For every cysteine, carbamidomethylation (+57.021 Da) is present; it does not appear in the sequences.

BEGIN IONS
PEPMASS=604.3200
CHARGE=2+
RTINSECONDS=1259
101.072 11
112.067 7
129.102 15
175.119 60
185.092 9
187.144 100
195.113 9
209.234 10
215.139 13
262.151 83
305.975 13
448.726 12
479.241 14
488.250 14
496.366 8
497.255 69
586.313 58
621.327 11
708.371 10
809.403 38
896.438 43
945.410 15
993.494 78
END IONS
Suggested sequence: TLPSTSSSGSKR (prob. 0.99)
Mods: none
Precursor error: +4.2 ppm
Matched intensity: 65%
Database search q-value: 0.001
Protein match: Nuclear factor 1 C-type (NFIC, P08651)
Position in protein: 270-281
Organism: Homo sapiens
Precursor neutral mass: 1206.625 Da
Order not fixed by the main ion series: T1-L2, S7-K11
Fragment assignments: y1 = 175.119, y6 = 621.327, y7 = 708.371, y8 = 809.403, y9 = 896.438, y9++ = 448.726, y10 = 993.494, y10++ = 497.255, b2 = 215.139, y10-H2O++ = 488.250, a2 = 187.144, internal PS = 185.092

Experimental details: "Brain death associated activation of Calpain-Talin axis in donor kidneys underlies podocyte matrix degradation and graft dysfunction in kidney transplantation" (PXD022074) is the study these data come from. In terms of species, the sample is from Homo sapiens. The sample: run type: fraction series; material: kidney cortex biopsy, pooled; fraction: gel slice 12. Peptides were generated by digestion with trypsin. Mass spectrometer: Q Exactive HF.